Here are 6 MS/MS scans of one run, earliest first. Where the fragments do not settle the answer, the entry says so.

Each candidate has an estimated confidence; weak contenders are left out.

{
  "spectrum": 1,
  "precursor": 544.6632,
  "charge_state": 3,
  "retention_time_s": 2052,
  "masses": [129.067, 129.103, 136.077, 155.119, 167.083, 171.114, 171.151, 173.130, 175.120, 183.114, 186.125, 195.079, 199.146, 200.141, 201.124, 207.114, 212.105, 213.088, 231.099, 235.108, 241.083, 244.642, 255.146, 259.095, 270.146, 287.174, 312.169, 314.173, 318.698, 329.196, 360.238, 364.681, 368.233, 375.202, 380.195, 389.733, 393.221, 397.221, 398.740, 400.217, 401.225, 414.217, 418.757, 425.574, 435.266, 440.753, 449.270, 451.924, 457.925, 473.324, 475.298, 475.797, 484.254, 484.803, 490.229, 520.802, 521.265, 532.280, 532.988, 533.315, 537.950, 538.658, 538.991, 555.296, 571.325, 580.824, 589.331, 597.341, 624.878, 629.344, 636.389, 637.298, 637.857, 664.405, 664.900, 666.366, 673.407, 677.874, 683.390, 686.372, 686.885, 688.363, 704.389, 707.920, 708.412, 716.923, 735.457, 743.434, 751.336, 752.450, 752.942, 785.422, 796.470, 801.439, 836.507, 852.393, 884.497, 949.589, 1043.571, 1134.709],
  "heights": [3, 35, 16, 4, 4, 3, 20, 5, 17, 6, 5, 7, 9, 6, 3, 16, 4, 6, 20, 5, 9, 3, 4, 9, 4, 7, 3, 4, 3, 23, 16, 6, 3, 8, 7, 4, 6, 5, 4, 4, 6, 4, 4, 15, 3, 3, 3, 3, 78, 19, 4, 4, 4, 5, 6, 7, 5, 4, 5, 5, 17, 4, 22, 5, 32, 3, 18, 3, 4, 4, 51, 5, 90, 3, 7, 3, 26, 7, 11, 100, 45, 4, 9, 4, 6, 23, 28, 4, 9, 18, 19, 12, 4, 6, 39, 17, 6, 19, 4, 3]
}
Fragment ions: [(175.120, "y1"), (360.238, "y3"), (473.324, "y4"), (636.389, "y5"), (318.698, "y5(2+)"), (735.457, "y6"), (368.233, "y6(2+)"), (836.507, "y7"), (418.757, "y7(2+)"), (949.589, "y8"), (475.298, "y8(2+)"), (1134.709, "y10"), (624.878, "y11(2+)"), (673.407, "y12(2+)"), (716.923, "y13(2+)"), (200.141, "b2"), (287.174, "b3"), (555.296, "b6"), (683.390, "b7"), (796.470, "b8"), (398.740, "b8(2+)"), (449.270, "b9(2+)"), (664.405, "y12-H2O(2+)"), (664.900, "y12-NH3(2+)"), (707.920, "y13-H2O(2+)"), (708.412, "y13-NH3(2+)"), (743.434, "y14-H2O(2+)"), (183.114, "b2-NH3"), (270.146, "b3-NH3"), (666.366, "b7-NH3"), (389.733, "b8-H2O(2+)"), (440.753, "b9-NH3(2+)"), (571.325, "b11-H2O(2+)"), (538.658, "parent-H2O(3+)"), (538.991, "parent-NH3(3+)"), (397.221, "int(PNGK)"), (136.077, "imm Y"), (475.797, "y8(2+) iso1")]
Candidate peptides:
* KASPNGKLTVYLGKR (confident, 99%)

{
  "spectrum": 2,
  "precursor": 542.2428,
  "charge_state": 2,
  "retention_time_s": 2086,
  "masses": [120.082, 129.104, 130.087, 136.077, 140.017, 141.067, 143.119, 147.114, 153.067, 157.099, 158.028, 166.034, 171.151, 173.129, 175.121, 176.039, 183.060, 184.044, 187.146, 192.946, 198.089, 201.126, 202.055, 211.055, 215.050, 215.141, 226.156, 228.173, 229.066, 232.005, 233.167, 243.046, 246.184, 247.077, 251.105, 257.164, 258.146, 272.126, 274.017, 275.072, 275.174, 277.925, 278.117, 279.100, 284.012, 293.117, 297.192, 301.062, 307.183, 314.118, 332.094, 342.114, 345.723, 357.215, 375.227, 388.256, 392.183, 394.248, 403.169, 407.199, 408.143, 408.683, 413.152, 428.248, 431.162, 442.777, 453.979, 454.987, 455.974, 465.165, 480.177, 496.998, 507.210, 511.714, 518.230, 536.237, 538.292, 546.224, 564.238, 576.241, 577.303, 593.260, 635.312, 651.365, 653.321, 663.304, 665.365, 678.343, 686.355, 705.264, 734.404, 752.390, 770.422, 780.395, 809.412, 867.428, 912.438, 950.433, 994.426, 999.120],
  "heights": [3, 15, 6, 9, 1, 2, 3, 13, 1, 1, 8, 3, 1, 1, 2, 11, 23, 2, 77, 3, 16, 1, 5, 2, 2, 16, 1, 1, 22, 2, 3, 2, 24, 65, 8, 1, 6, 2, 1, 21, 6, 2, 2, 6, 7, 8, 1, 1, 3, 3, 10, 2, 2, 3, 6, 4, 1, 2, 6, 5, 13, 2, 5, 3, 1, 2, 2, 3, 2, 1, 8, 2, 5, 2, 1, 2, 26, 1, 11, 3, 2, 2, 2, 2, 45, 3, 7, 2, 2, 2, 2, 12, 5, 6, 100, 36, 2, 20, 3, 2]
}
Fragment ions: [(147.114, "y1"), (246.184, "y2"), (375.227, "y3"), (538.292, "y4"), (653.321, "y5"), (752.390, "y6"), (809.412, "y7"), (129.104, "y1-H2O"), (130.087, "y1-NH3"), (228.173, "y2-H2O"), (357.215, "y3-H2O"), (635.312, "y5-H2O"), (272.126, "int(GVD)"), (392.183, "int(YEV)"), (408.143, "int(DYE)"), (507.210, "int(VDYE)"), (136.077, "imm Y")]
Candidate peptides:
* [Carbamyl]-AC[Carbamidomethyl]GVDYEVK (fairly confident, 90%)

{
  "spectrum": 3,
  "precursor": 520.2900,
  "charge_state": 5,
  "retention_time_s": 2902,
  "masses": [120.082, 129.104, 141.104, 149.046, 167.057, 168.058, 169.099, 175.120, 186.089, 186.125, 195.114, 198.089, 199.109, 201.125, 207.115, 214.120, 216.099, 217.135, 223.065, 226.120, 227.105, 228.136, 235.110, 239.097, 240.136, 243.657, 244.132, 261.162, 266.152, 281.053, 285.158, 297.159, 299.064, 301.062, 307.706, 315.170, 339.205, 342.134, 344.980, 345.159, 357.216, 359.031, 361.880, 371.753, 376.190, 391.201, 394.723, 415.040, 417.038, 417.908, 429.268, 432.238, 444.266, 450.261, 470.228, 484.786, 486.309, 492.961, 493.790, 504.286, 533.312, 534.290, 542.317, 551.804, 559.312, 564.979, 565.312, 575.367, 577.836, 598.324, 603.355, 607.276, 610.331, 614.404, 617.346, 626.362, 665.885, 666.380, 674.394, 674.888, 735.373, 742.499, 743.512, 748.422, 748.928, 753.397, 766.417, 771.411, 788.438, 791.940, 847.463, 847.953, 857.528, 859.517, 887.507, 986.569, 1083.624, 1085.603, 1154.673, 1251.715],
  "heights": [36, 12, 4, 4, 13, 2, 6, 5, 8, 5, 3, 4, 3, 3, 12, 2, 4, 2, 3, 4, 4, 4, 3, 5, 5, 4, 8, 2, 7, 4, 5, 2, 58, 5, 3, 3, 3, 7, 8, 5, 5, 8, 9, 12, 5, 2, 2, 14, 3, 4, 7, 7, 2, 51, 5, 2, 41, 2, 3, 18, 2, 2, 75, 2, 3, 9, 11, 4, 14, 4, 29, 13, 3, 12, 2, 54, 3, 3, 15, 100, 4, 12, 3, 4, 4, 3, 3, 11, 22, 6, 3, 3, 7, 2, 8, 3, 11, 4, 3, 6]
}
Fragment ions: [(175.120, "y1"), (486.309, "y4"), (243.657, "y4(2+)"), (614.404, "y5"), (307.706, "y5(2+)"), (742.499, "y6"), (371.753, "y6(2+)"), (857.528, "y7"), (429.268, "y7(2+)"), (986.569, "y8"), (493.790, "y8(2+)"), (1083.624, "y9"), (542.317, "y9(2+)"), (361.880, "y9(3+)"), (1154.673, "y10"), (577.836, "y10(2+)"), (1251.715, "y11"), (626.362, "y11(2+)"), (417.908, "y11(3+)"), (674.888, "y12(2+)"), (450.261, "y12(3+)"), (748.422, "y13(2+)"), (791.940, "y14(2+)"), (244.132, "b2"), (357.216, "b3"), (504.286, "b4"), (603.355, "b5"), (674.394, "b6"), (788.438, "b7"), (394.723, "b7(2+)"), (887.507, "b8"), (551.804, "b10(2+)"), (186.125, "y3-H2O(2+)"), (484.786, "y8-H2O(2+)"), (533.312, "y9-H2O(2+)"), (665.885, "y12-H2O(2+)"), (666.380, "y12-NH3(2+)"), (847.463, "y15-NH3(2+)"), (226.120, "b2-H2O"), (227.105, "b2-NH3"), (339.205, "b3-H2O"), (771.411, "b7-NH3"), (859.517, "a8"), (141.104, "int(PA-CO)"), (169.099, "int(PA)"), (186.089, "int(AN)"), (195.114, "int(PP)"), (198.089, "int(QS-H2O)"), (207.115, "int(SF-CO)"), (214.120, "int(NV)"), (216.099, "int(QS)"), (228.136, "int(VQ)"), (235.110, "int(SF)"), (261.162, "int(LF)"), (266.152, "int(PPA)"), (285.158, "int(VAN)"), (297.159, "int(VQS-H2O)"), (315.170, "int(VQS)"), (342.134, "int(PED)"), (376.190, "int(DLF)"), (470.228, "int(PEDK)"), (598.324, "int(PEDKK)"), (607.276, "int(PPAPED)"), (120.082, "imm F"), (748.928, "y13(2+) iso1")]
Candidate peptides:
* KDLFVANVQSFPPAPEDKKPLTR (confident, 99%)

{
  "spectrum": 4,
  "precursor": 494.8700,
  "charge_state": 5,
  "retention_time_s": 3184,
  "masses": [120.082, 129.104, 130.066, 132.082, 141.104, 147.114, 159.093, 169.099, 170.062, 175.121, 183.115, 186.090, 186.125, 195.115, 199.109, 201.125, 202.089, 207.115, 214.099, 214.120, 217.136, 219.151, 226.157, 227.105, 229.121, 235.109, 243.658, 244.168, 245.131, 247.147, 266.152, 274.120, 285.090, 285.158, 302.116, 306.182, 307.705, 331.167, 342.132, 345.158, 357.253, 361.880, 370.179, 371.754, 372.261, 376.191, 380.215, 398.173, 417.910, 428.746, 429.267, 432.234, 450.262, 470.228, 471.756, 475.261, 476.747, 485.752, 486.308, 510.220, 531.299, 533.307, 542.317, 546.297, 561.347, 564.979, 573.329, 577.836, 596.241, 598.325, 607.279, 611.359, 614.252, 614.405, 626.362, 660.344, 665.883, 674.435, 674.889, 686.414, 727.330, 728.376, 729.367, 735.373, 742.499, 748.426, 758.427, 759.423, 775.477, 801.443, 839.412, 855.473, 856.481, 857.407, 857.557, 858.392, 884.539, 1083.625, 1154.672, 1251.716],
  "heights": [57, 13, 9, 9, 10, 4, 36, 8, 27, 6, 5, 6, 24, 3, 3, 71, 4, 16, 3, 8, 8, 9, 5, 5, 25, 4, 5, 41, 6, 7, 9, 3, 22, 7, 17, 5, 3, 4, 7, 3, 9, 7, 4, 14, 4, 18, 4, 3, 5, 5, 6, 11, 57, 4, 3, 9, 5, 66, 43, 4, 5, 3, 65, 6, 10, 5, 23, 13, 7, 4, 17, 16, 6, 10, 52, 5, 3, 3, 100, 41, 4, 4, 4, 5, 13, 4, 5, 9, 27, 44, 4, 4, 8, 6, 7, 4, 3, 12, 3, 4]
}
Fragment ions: [(175.121, "y1"), (486.308, "y4"), (243.658, "y4(2+)"), (614.405, "y5"), (307.705, "y5(2+)"), (742.499, "y6"), (371.754, "y6(2+)"), (429.267, "y7(2+)"), (1083.625, "y9"), (542.317, "y9(2+)"), (361.880, "y9(3+)"), (1154.672, "y10"), (577.836, "y10(2+)"), (1251.716, "y11"), (626.362, "y11(2+)"), (417.910, "y11(3+)"), (674.889, "y12(2+)"), (450.262, "y12(3+)"), (748.426, "y13(2+)"), (229.121, "b2"), (376.191, "b3"), (475.261, "b4"), (546.297, "b5"), (660.344, "b6"), (186.125, "y3-H2O(2+)"), (533.307, "y9-H2O(2+)"), (665.883, "y12-H2O(2+)"), (201.125, "a2"), (141.104, "int(PA-CO)"), (169.099, "int(PA)"), (186.090, "int(AN)"), (195.115, "int(PP)"), (199.109, "int(PE-CO)"), (207.115, "int(SF-CO)"), (214.120, "int(NV)"), (217.136, "int(FP-CO)"), (219.151, "int(FV-CO)"), (226.157, "int(KP)"), (227.105, "int(PE)"), (235.109, "int(SF)"), (245.131, "int(FP)"), (247.147, "int(FV)"), (266.152, "int(PPA)"), (285.158, "int(VAN)"), (342.132, "int(PED)"), (470.228, "int(PEDK)"), (598.325, "int(PEDKK)"), (607.279, "int(PPAPED)"), (120.082, "imm F")]
Candidate peptides:
* DLFVANVQ[Deamidated]SFPPAPEDKKPLTR (leaning, 70%)
* DLFVANVQSFPPAPEDKKPLTR isolated at M+1 (doubtful, 20%)
* DLFVAN[Deamidated]VQSFPPAPEDKKPLTR (doubtful, 10%)

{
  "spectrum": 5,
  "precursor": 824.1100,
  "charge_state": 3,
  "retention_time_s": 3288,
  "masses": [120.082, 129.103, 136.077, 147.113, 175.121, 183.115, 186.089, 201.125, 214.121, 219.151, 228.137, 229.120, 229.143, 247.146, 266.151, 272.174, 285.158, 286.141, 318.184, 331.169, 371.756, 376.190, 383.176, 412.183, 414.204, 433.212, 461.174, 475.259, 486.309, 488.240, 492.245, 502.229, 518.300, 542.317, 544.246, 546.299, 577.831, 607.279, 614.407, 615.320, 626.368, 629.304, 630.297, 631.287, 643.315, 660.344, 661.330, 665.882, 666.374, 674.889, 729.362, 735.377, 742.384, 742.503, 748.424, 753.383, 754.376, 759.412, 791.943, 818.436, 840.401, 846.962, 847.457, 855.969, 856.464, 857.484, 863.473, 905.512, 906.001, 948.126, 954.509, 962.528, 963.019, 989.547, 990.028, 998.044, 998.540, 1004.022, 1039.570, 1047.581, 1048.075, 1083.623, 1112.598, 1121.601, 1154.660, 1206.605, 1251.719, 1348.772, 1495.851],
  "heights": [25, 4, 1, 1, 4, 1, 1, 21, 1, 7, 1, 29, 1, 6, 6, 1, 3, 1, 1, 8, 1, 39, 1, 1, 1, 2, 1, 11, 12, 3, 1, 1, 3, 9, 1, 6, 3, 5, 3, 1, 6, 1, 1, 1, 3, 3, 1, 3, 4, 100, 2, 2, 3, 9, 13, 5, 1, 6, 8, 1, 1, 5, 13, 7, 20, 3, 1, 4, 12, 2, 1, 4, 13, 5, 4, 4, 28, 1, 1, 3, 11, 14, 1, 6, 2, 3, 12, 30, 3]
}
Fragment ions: [(175.121, "y1"), (486.309, "y4"), (614.407, "y5"), (742.503, "y6"), (371.756, "y6(2+)"), (1083.623, "y9"), (542.317, "y9(2+)"), (1154.660, "y10"), (577.831, "y10(2+)"), (1251.719, "y11"), (626.368, "y11(2+)"), (1348.772, "y12"), (674.889, "y12(2+)"), (1495.851, "y13"), (748.424, "y13(2+)"), (791.943, "y14(2+)"), (856.464, "y15(2+)"), (906.001, "y16(2+)"), (963.019, "y17(2+)"), (998.540, "y18(2+)"), (1048.075, "y19(2+)"), (1121.601, "y20(2+)"), (229.120, "b2"), (376.190, "b3"), (475.259, "b4"), (546.299, "b5"), (660.344, "b6"), (759.412, "b7"), (665.882, "y12-H2O(2+)"), (666.374, "y12-NH3(2+)"), (847.457, "y15-H2O(2+)"), (954.509, "y17-NH3(2+)"), (989.547, "y18-H2O(2+)"), (990.028, "y18-NH3(2+)"), (1039.570, "y19-NH3(2+)"), (1112.598, "y20-H2O(2+)"), (643.315, "b6-NH3"), (742.384, "b7-NH3"), (201.125, "a2"), (518.300, "a5"), (818.436, "parent-NH3(3+)"), (186.089, "int(AN)"), (214.121, "int(NV)"), (219.151, "int(FV-CO)"), (247.146, "int(FV)"), (266.151, "int(PPA)"), (285.158, "int(VAN)"), (318.184, "int(FVA)"), (414.204, "int(ANVQ[Deamidated])"), (607.279, "int(PPAPED)"), (120.082, "imm F")]
Candidate peptides:
* DLFVANVQ[Deamidated]SFPPAPEDKKPLTR (fairly confident, 95%)

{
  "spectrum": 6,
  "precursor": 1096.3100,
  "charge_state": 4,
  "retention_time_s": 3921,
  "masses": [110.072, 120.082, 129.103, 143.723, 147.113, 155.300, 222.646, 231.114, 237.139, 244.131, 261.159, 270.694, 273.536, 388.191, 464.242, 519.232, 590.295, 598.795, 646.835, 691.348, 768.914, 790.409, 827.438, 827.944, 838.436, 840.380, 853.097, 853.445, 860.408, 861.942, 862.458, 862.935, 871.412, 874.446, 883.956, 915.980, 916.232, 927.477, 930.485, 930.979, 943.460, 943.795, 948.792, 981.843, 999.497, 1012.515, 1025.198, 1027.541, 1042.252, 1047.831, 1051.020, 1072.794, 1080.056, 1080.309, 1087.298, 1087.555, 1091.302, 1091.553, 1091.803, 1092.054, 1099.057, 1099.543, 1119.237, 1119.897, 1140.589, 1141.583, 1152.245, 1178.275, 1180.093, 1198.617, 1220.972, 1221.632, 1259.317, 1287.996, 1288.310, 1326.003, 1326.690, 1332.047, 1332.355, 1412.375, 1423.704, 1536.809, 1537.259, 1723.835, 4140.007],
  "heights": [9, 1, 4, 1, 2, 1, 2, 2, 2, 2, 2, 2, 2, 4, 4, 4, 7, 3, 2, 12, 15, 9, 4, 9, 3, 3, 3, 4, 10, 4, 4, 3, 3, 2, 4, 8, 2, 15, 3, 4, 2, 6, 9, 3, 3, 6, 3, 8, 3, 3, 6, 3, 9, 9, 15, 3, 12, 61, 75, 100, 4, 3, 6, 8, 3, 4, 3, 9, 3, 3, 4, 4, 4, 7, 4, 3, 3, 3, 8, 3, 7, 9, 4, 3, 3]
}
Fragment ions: [(147.113, "y1"), (261.159, "y2"), (590.295, "y5"), (691.348, "y6"), (790.409, "y7"), (927.477, "y8"), (464.242, "y8(2+)"), (1140.589, "y10"), (1326.690, "y12"), (1536.809, "y14"), (768.914, "y14(2+)"), (861.942, "y16(2+)"), (930.485, "y17(2+)"), (1287.996, "y34(3+)"), (1198.617, "b10"), (1099.057, "b19(2+)"), (1423.704, "b24(2+)"), (129.103, "y1-H2O"), (244.131, "y2-NH3"), (1221.632, "y11-H2O"), (853.445, "y16-NH3(2+)"), (1141.583, "y20-NH3(2+)"), (1091.803, "parent-H2O(4+)"), (1092.054, "parent-NH3(4+)"), (237.139, "int(VH)"), (110.072, "imm H"), (120.082, "imm F"), (930.979, "y17(2+) iso1")]
Candidate peptides:
* Q[Deamidated]FLMSDKPLHLEASLDKEIYYHGEPISVNVHVTNNTNK (fairly confident, 90%)

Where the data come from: The sample was taken from Homo sapiens. Digestion: trypsin. The peptide ions were fragmented by HCD.